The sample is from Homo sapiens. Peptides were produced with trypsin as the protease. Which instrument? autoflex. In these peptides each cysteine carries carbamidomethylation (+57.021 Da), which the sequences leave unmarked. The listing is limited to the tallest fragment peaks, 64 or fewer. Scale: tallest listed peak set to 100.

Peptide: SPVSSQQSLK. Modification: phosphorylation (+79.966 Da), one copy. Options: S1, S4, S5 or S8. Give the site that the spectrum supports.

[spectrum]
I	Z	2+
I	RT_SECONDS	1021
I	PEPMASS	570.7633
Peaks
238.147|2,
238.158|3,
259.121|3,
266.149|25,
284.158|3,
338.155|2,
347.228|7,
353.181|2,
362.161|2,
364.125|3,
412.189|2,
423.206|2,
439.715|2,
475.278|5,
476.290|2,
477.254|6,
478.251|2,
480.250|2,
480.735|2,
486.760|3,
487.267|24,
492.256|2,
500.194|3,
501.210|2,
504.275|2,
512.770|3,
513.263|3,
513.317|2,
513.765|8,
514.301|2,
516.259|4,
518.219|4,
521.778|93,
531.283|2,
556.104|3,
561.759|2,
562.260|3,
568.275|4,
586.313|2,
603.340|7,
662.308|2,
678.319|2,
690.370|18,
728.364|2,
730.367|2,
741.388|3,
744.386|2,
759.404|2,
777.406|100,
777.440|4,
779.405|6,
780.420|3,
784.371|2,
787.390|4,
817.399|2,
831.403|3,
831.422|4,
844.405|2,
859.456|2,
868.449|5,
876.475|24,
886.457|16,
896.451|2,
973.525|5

Take y(9)^2+ at 487.267, y(7) at 777.406 and y(8) at 876.475: this evidence fits S1 and not S4. The assignment to S1 agrees with y(9)^2+ at 487.267, y(7) at 777.406 and y(8) at 876.475, while the assignment to S5 does not. y(9)^2+ at 487.267, y(7) at 777.406 and y(8) at 876.475 can be explained by S1 but not by S8. The answer is S1, corresponding to S[+79.9663]PVSSQQSLK.

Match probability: 99%
Peaks accounted for:
m/z 347.23: y(3)
m/z 475.28: y(4)
m/z 603.34: y(5)
m/z 690.37: y(6)
m/z 777.41: y(7)
m/z 876.48: y(8)
m/z 973.53: y(9)
m/z 487.27: y(9)^2+
m/z 364.13: b(3)
m/z 586.31: y(5)-17
m/z 759.40: y(7)-18
m/z 859.46: y(8)-17
m/z 266.15: b(3)-98
m/z 353.18: b(4)-98
m/z 568.28: b(6)-98
m/z 896.45: b(9)-98
m/z 521.78: precursor-98^2+
m/z 561.76: precursor-18^2+
m/z 284.16: internal-PVS
m/z 562.26: precursor-18^2+ 13C